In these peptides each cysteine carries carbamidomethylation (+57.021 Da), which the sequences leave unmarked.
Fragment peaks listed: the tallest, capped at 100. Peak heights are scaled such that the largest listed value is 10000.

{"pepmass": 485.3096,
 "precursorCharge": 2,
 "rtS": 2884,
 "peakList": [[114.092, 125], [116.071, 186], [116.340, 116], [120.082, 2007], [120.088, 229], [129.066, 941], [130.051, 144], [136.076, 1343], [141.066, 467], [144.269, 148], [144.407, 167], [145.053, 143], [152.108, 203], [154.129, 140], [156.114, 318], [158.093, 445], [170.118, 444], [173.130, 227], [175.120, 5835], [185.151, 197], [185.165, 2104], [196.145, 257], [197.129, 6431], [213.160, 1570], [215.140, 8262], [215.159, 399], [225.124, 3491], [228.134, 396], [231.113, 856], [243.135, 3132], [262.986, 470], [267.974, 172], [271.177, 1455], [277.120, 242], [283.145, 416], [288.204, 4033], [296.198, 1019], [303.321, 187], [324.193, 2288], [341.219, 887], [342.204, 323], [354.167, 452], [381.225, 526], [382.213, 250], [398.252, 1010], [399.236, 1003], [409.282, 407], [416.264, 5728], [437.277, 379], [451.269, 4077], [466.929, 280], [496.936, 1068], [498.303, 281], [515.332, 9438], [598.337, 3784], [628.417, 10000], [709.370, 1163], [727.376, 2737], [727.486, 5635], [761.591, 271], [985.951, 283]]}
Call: ELVLVQLR 99%
Mods: none; Formula: C44H80N12O12; Mass error: +2.9 ppm; Explained intensity: 67%; Cleavages seen: 6 of 7; From protein: Dynein regulatory complex subunit 2 (CCDC65, Q8IXS2); Species: Homo sapiens; Neutral mass: 968.605 Da; Order not shown by the fragments: E1-L2
Peak assignments: 158.09: y(1)-NH3, 175.12: y(1), 185.17: internal LV-CO, 213.16: internal LV, 215.14: a(2), 225.12: b(2)-H2O, 228.13: internal VQ, 243.14: b(2), 271.18: y(2)-NH3, 288.20: y(2), 324.19: b(3)-H2O, 341.22: internal LVQ, 342.20: b(3), 398.25: y(3)-H2O, 399.24: y(3)-NH3, 416.26: y(3), 437.28: b(4)-H2O, 498.30: y(4)-NH3, 515.33: y(4), 628.42: y(5), 727.49: y(6)

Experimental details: Species: Homo sapiens. Protease: trypsin. Note that fragmentation was by HCD.